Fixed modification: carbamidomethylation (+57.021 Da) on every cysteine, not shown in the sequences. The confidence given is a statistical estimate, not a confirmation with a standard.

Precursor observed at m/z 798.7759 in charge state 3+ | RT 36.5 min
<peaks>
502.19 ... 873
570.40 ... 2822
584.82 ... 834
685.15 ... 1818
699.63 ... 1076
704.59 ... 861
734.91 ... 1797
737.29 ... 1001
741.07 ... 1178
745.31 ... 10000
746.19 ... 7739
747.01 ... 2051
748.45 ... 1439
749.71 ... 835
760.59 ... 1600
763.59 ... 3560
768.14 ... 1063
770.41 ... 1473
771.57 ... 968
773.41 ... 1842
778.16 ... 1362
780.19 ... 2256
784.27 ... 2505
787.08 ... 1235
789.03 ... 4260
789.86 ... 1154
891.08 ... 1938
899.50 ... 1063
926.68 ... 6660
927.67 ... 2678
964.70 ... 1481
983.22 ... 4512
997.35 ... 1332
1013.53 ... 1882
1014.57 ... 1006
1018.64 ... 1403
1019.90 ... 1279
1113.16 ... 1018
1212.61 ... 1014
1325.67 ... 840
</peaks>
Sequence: VAGMAIAGKPKGTAQNEAEPINVK
Assignment confidence: 90%
Mods: none
Molecular formula: C103H176N30O33S
Precursor error: +13.4 ppm
Backbone bonds with an ion: 9 of 23
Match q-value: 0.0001
Stretches of unproven order: V1-A5, G8-T13, A14-Q15, P20-K24
Fragment assignments: 570.40 = y5; 699.63 = y6; 741.07 = y14-H2O^2+; 748.45 = b16^2+; 770.41 = y7; 891.08 = y17^2+; 899.50 = y8; 926.68 = y18^2+; 983.22 = y19^2+; 1013.53 = y9; 1014.57 = y9 M+1; 1212.61 = y11

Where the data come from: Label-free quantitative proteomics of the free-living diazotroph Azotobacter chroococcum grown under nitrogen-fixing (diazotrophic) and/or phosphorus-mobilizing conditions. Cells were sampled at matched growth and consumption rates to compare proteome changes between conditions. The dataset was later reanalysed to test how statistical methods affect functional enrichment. Recorded for this sample: organism: Azotobacter chroococcum; strain: NCIMB 8003; material: cells. Proteolytic enzyme: trypsin. Spectra were recorded on Orbitrap Fusion using CID fragmentation. Fragment masses are of low resolution, good to about 0.5 m/z.